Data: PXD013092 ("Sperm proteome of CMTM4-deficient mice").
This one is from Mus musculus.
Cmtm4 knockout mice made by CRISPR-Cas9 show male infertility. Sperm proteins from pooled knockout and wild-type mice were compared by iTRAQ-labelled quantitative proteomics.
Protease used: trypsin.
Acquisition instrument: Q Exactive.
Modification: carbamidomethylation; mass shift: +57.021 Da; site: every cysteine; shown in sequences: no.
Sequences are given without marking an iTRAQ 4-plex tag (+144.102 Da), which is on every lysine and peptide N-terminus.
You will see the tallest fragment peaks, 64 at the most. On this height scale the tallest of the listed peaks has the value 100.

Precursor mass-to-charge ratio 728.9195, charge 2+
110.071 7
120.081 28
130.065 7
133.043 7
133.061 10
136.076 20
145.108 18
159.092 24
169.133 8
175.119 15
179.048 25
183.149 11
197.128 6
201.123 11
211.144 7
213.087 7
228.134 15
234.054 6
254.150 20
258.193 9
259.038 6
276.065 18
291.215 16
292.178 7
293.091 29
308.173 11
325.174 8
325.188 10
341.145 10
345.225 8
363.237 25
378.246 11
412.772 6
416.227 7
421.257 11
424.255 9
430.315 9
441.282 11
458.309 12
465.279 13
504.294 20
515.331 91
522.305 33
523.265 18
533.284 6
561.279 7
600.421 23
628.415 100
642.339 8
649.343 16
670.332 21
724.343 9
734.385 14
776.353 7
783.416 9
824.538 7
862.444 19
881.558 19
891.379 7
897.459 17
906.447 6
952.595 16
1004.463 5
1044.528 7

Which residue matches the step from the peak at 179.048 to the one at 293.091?
The observed gap, 114.043, agrees with the residue mass of asparagine (N), 114.043.

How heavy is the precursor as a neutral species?
The calculation (m/z − 1.00728) × 2 returns 1455.824 Da.

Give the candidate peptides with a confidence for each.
{"ISLGLPVGAVINC": "confident, 99%"}

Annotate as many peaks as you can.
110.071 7 n/a
120.081 28 n/a
130.065 7 n/a
133.043 7 Imm-C(cam)
133.061 10 n/a
136.076 20 n/a
145.108 18 cleaved tag
159.092 24 n/a
169.133 8 n/a
175.119 15 n/a
179.048 25 y1
183.149 11 n/a
197.128 6 n/a
201.123 11 n/a
211.144 7 n/a
213.087 7 n/a
228.134 15 int(VGA)
234.054 6 n/a
254.150 20 int(PVG)
258.193 9 b1
259.038 6 n/a
276.065 18 y2-NH3
291.215 16 n/a
292.178 7 n/a
293.091 29 y2
308.173 11 n/a
325.174 8 n/a
325.188 10 int(PVGA)
341.145 10 n/a
345.225 8 b2
363.237 25 n/a
378.246 11 n/a
412.772 6 n/a
416.227 7 n/a
421.257 11 n/a
424.255 9 int(PVGAV)
430.315 9 a3
441.282 11 n/a
458.309 12 b3
465.279 13 n/a
504.294 20 n/a
515.331 91 b4
522.305 33 n/a
523.265 18 n/a
533.284 6 n/a
561.279 7 n/a
600.421 23 a5
628.415 100 b5
642.339 8 n/a
649.343 16 n/a
670.332 21 n/a
724.343 9 n/a
734.385 14 n/a
776.353 7 n/a
783.416 9 n/a
824.538 7 b7
862.444 19 n/a
881.558 19 b8
891.379 7 n/a
897.459 17 n/a
906.447 6 n/a
952.595 16 b9
1004.463 5 n/a
1044.528 7 n/a

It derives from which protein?
Large ribosomal subunit protein uL14 (Rpl23, P62830), residues 16 to 28.

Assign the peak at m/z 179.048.
The m/z 179.048 peak is y1, meaning the last residue (C), charge 1+.